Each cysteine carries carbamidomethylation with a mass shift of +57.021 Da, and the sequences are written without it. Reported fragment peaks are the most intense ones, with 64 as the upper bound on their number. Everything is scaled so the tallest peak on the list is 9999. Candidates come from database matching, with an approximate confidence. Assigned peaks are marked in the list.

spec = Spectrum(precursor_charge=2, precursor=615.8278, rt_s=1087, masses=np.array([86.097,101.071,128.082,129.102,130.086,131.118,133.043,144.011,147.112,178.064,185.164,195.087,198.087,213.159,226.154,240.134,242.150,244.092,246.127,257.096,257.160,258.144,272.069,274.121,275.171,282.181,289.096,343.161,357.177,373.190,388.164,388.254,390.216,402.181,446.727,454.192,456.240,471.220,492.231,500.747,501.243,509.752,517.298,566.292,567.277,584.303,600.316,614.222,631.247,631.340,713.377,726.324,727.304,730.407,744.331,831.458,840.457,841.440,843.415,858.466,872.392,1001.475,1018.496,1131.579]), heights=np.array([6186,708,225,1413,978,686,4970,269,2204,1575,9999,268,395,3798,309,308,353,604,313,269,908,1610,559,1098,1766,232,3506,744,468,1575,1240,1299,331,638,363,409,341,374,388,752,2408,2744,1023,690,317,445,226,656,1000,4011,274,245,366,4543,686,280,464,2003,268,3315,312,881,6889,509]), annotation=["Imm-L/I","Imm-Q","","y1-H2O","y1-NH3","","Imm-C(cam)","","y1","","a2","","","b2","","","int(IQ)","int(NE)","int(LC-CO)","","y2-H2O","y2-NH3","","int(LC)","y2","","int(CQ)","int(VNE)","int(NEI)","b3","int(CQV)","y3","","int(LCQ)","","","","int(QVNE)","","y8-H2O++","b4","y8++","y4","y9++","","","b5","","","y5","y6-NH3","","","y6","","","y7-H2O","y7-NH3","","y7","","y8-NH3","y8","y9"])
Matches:
  VLCQVNEIQK: firm
PTMs: only the fixed ones
Intensity explained: 87%
Measured neutral mass: 1229.641 Da
Order not shown by the fragments: none

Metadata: The biological material was derived from Homo sapiens. The sample: run type: fraction series; strain: Hep3B; material: cells; health: hepatocellular carcinoma; method: Q Exactive, data-dependent LC-MS/MS; fraction: fraction 3. MS/MS fragmentation: HCD.